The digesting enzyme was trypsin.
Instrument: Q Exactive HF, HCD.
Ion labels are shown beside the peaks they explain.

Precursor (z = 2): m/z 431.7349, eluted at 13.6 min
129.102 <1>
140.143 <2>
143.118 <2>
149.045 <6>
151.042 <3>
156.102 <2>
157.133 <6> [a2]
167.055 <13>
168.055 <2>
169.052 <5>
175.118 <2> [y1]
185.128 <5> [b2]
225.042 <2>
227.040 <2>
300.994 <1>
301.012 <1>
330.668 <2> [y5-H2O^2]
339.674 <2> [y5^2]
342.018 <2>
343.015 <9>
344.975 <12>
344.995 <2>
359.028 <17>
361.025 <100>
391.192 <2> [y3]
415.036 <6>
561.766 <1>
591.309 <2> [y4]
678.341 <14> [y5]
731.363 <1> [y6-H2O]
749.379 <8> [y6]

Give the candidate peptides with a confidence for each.
LASK[Lactyl]TDR, 90%

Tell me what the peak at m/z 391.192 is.
That's y3 at m/z 391.192, in other words the last 3 residues (TDR), charge 1+.

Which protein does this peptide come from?
Apolipophorins (LOC113210405, A0A9C6UD72, Frankliniella occidentalis), residues 1928 to 1934.